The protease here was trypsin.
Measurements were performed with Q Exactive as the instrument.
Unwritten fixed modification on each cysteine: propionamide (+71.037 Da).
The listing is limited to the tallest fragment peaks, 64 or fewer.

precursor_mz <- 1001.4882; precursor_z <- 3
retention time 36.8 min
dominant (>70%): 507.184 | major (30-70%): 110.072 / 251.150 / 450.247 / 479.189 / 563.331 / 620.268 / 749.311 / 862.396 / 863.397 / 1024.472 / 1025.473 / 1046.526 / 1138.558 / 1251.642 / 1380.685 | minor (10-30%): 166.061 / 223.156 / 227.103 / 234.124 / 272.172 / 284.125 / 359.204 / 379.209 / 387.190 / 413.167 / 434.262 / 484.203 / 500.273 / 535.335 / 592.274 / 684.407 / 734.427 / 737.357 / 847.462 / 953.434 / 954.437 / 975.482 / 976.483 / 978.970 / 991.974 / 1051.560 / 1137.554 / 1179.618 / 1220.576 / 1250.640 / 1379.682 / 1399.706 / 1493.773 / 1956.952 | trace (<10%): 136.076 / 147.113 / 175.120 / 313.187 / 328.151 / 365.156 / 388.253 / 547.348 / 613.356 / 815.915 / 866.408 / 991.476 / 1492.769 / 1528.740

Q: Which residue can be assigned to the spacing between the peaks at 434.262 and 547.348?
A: The difference is 113.086, which corresponds to leucine or isoleucine (L/I), residue mass 113.084.

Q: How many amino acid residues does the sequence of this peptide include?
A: Length: 27 residues.

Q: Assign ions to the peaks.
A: {"147.11": "y1 +K", "434.26": "y4 +SSI", "547.35": "y5 +L", "684.41": "y6 +H", "847.46": "y7 +Y", "1051.56": "y9 +GF", "1179.62": "y10 +Q", "1399.71": "y12 +GY", "1528.74": "y13 +E", "1956.95": "y17", "978.97": "y17^2+", "1220.58": "y22^2+", "251.15": "b2 +IH", "379.21": "b3 +Q", "450.25": "b4 +A", "563.33": "b5 +L", "975.48": "b9", "1046.53": "b10 +A", "223.16": "a2", "535.34": "a5", "284.13": "internal-PAD", "313.19": "internal-QAL", "328.15": "internal-PET", "413.17": "internal-PADE", "484.20": "internal-PADEA", "110.07": "Imm-H", "136.08": "Imm-Y", "976.48": "b9 iso1"}

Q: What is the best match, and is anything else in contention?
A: IHQALPADEAPETTEGYQGFYHLSSIK, 0.99

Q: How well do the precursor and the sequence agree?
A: The m/z should be 1001.4892 in theory, so the error is -1.0 ppm.

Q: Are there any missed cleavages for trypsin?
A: Count: 0.

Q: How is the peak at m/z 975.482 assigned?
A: The m/z 975.482 peak is b9, meaning the first 9 residues (IHQALPADE), charge 1+.

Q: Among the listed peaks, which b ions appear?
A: b2, b3, b4, b5, b9 and b10.